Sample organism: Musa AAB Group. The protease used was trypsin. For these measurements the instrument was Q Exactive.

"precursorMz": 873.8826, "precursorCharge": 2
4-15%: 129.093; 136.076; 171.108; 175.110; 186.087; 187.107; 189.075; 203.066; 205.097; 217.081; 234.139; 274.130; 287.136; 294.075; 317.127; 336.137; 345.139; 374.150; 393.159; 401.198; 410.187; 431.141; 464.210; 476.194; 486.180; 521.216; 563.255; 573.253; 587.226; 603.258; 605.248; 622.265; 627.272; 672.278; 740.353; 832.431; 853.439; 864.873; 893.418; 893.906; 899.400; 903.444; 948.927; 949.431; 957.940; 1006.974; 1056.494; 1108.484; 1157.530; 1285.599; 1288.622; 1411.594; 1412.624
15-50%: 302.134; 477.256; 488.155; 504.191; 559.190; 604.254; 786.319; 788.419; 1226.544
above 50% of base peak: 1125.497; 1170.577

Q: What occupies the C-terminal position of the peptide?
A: D = aspartate.

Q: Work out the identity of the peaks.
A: 186.087 GQ internal | 205.097 b2 | 287.136 GQT internal | 294.075 y2 | 317.127 MGQ internal | 336.137 b3 | 374.150 GMGQ internal | 393.159 b4 | 488.155 y4 | 504.191 b5-NH3 | 521.216 b5 | 559.190 y5 | 563.255 y10++ | 604.254 b6-H2O | 622.265 b6 | 672.278 y6 | 786.319 y7 | 864.873 precursor-H2O++ | 899.400 y8 | 1125.497 y10 | 1226.544 y11

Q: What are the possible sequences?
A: FGMGQTPEINLAGHC[+57.0215]D
How sure: 99%

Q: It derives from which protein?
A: chitinase (GSMUA_303820.1, A0A8D7B5Z8, Musa acuminata), residues 64 to 79; the same sequence is also encoded elsewhere (other genes: 2).

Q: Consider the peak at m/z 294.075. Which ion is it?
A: m/z 294.075 is labelled y2, which refers to the last 2 residues (CD), charge 1+.

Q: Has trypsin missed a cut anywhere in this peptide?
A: No missed sites.

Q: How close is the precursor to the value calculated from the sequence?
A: Since the calculated m/z is 873.8823, the error works out to +0.3 ppm.